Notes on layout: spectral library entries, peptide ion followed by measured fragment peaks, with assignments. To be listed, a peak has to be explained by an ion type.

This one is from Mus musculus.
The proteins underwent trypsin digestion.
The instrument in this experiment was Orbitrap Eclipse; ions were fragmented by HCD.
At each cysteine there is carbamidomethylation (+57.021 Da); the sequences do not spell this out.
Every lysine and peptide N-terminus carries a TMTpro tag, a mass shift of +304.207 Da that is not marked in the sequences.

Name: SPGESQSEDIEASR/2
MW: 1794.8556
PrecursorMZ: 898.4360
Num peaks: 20
175.119 10 y1
305.214 9 intact tag
333.188 14 y3
364.251 14 a1
392.246 62 b1
462.230 7 y4
575.314 69 y5
675.362 14 b4
690.341 15 y6
702.815 12 y13++
762.395 9 b5
819.384 6 y7
889.430 12 precursor-H2O++
906.415 10 y8
1121.506 27 y10
1221.554 21 b9
1307.569 14 y12
1386.607 7 y13-H2O
1404.623 100 y13
1463.681 4 b11
Assignment confidence: 99%

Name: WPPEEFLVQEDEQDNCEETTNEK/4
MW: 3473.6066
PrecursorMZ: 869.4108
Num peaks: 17
120.081 47 Imm-F
305.215 23 intact tag
356.146 13 internal-PEE
451.320 67 y1
453.198 31 internal-PPEE
463.299 15 a1
491.294 100 b1
580.363 28 y2
600.267 13 internal-PPEEF
694.406 31 y3
795.454 25 y4
814.442 15 b4
896.501 20 y5
943.484 74 b5
1090.553 35 b6
1154.589 23 y7
1203.638 18 b7
Assignment confidence: 99%

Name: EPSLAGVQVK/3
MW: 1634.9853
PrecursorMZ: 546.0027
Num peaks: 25
157.097 4 internal-GV
200.139 5 internal-VQ-CO
226.164 3 y1++
228.135 9 internal-VQ
285.156 4 internal-GVQ
305.215 6 intact tag
406.262 3 a1
434.257 43 b1
451.320 96 y1
550.389 62 y2
590.347 3 a3
600.332 34 b3-H2O
618.343 48 b3
660.437 8 y3-H2O
661.421 24 y3-NH3
678.447 36 y3
703.432 11 a4
713.416 10 b4-H2O
731.427 41 b4
802.464 28 b5
834.537 6 y5
859.485 100 b6
930.559 5 a7
958.553 13 b7
1086.611 3 b8
Assignment confidence: 99%